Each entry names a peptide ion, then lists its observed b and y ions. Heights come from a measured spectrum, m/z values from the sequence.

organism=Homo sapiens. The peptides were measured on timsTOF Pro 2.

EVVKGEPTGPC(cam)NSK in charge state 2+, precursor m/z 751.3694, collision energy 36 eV
229.118 | 33 b2 / 328.187 | 74 b3 / 348.188 | 14 y3 /
456.282 | 17 b4 / 513.303 | 39 b5 / 605.271 | 49 y5 /
642.346 | 94 b6 / 662.293 | 61 y6 / 763.340 | 33 y7 /
860.393 | 100 y8 / 897.468 | 52 b9 / 989.436 | 16 y9 /
994.520 | 38 b10 / 1046.457 | 71 y10 / 1174.552 | 61 y11 /
1268.594 | 30 b12 / 1273.620 | 33 y12

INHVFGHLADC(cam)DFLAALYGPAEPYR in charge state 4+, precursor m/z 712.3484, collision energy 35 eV
318.161 | 68 y5++ / 366.687 | 15 y6++ / 435.235 | 54 y3 /
464.262 | 49 b4 / 495.269 | 33 b9++ / 533.272 | 64 y9++ /
552.783 | 100 b10++ / 564.278 | 41 y4 / 568.790 | 31 y10++ /
635.315 | 42 y5 / 690.312 | 58 b12++ / 732.367 | 66 y6 /
734.385 | 26 y13++ / 763.846 | 57 b13++ / 789.389 | 24 y7 /
805.410 | 38 b7 / 820.388 | 60 b14++ / 855.906 | 52 b15++ /
891.425 | 52 b16++ / 929.427 | 27 y16++ / 952.452 | 43 y8 /
989.532 | 10 b9 / 1136.573 | 57 y10 / 1207.611 | 10 y11 /
1379.616 | 11 b12

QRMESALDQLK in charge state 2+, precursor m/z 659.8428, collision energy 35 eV
260.197 | 26 y2 / 285.167 | 89 b2 / 388.255 | 12 y3 /
503.282 | 81 y4 / 545.250 | 54 b4 / 632.282 | 69 b5 /
703.319 | 92 b6 / 816.403 | 12 b7 / 903.478 | 25 y8 /
931.430 | 100 b8 / 1034.519 | 12 y9 / 1059.489 | 45 b9 /
1172.573 | 79 b10

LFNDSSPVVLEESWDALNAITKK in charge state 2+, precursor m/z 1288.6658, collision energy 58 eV
376.255 | 36 y3 / 489.340 | 57 y4 / 490.230 | 55 b4 /
577.262 | 77 b5 / 664.294 | 13 b6 / 674.420 | 85 y6 /
959.483 | 100 b9 / 1072.567 | 16 b10 / 1159.647 | 31 y10 /
1330.652 | 33 b12 / 1375.722 | 13 y12 / 1617.848 | 31 y14

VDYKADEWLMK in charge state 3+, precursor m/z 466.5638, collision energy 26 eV
278.153 | 17 y2 / 391.237 | 100 y3 / 411.197 | 83 y6++ /
510.763 | 69 y8++ / 577.317 | 88 y4 / 592.294 | 97 y9++ /
649.808 | 38 y10++ / 692.325 | 43 b6 / 706.359 | 90 y5 /
821.368 | 17 b7 / 821.386 | 52 y6 / 892.423 | 55 y7 /
1007.447 | 40 b8 / 1020.518 | 24 y8

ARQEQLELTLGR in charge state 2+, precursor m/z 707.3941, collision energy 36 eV
356.204 | 15 b3 / 446.272 | 19 y4 / 485.247 | 35 b4 /
559.356 | 69 y5 / 613.305 | 79 b5 / 688.399 | 72 y6 /
726.389 | 35 b6 / 801.483 | 78 y7 / 855.432 | 100 b7 /
929.541 | 31 y8 / 968.516 | 40 b8 / 1058.584 | 65 y9 /
1069.564 | 38 b9 / 1186.643 | 35 y10 / 1239.669 | 75 b11

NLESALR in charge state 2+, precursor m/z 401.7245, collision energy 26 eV
228.134 | 38 b2 / 288.203 | 16 y2 / 357.177 | 12 b3 /
359.240 | 11 y3 / 446.272 | 83 y4 / 575.315 | 100 y5 /
688.399 | 31 y6

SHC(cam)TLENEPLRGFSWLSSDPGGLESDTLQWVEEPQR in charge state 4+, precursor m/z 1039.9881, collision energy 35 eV
400.230 | 60 y3 / 529.273 | 90 y4 / 658.315 | 65 y5 /
970.971 | 58 y17++ / 1051.492 | 100 b18++ / 1071.522 | 44 y8 /
1487.713 | 56 y12

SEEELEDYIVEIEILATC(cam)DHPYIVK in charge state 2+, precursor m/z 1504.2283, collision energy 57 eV
588.251 | 21 b5 / 619.381 | 21 y5 / 1207.536 | 79 b10 /
1316.667 | 100 y11 / 1336.579 | 21 b11